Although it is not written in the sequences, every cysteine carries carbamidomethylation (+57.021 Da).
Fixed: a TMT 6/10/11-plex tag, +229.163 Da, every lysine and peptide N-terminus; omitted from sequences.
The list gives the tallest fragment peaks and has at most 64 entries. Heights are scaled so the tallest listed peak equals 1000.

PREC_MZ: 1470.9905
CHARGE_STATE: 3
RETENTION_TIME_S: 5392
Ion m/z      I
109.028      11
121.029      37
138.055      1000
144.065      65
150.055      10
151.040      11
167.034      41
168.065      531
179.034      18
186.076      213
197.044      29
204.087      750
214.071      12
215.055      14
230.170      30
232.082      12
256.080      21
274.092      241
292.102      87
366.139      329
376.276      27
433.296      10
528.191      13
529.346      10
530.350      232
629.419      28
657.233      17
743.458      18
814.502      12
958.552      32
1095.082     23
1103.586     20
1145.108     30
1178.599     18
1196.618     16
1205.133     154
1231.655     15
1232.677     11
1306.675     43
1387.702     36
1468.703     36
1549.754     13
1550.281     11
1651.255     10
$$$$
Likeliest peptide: N[Glycan:HexNAc4Hex5NeuAc2]SSLCALCIGSANVPGK [0.90]
Modified residues: an N-glycan of composition HexNAc4Hex5NeuAc2 on N1
Formula: C171[13C]8H298N30[15N]2O90S2
Monoisotopic mass: 4409.9376 Da
Error: +2.7 ppm
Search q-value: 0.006
Observed mass: 4409.950 Da
Order taken from the database: N1-L7, C8-I9, G10-S11
Annotation: 376.276 y1+, 433.296 y2+, 530.350 y3+, 629.419 y4+, 743.458 y5+, 814.502 y6+, 958.552 y8+, 1231.655 y10+, 138.055 HexNAc fragment oxonium, 144.065 HexNAc fragment oxonium, 168.065 HexNAc-2H2O oxonium, 186.076 HexNAc-H2O oxonium, 204.087 HexNAc oxonium, 274.092 NeuAc-H2O oxonium, 292.102 NeuAc oxonium, 366.139 HexHexNAc oxonium, 528.191 Hex2HexNAc oxonium, 657.233 HexHexNAcNeuAc oxonium, 1103.586 Y0++, 1205.133 Y1++, 1306.675 Y2++, 1387.702 Y3++, 1549.754 Y5++, 230.170 whole tag

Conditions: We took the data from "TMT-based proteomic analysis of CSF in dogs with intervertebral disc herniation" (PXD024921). The sample was obtained from Canis lupus familiaris. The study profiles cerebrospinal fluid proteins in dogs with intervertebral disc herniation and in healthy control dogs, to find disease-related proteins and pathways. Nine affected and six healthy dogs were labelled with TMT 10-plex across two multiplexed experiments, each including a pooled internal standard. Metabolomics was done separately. Sample details: material: cerebrospinal fluid; multiplexed groups: intervertebral disc herniation and healthy control, with pooled internal standard. Proteins were proteolysed with trypsin. Spectra were acquired on Q Exactive Plus.